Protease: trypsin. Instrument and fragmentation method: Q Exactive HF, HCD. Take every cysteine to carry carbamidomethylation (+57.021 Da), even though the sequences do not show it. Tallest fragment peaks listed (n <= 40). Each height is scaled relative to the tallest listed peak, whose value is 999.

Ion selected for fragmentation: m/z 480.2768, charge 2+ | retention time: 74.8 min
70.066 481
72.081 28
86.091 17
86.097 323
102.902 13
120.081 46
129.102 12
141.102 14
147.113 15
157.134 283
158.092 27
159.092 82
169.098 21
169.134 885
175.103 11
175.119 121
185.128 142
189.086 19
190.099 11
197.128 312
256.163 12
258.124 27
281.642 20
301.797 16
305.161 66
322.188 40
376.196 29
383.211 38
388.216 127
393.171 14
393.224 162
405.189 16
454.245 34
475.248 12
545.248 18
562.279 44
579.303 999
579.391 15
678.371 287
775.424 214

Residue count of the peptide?
The peptide has 8 residues.

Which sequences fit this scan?
LAPVWAFR, probability 99%

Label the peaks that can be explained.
[(579.303, "y4+"), (169.134, "PV-CO internal"), (70.066, "P immonium"), (86.097, "L/I immonium"), (197.128, "PV internal"), (678.371, "y5+"), (157.134, "a2+"), (775.424, "y6+"), (393.224, "y3+"), (185.128, "b2+"), (388.216, "y6++"), (175.119, "y1+"), (159.092, "W immonium"), (305.161, "y2-NH3+"), (120.081, "F immonium"), (562.279, "y4-NH3+"), (322.188, "y2+"), (383.211, "PVW internal"), (454.245, "APVW internal"), (376.196, "y3-NH3+"), (72.081, "V immonium"), (258.124, "WA internal"), (158.092, "y1-NH3+"), (169.098, "AP internal"), (281.642, "y4-NH3++"), (405.189, "WAF internal"), (141.102, "AP-CO internal")]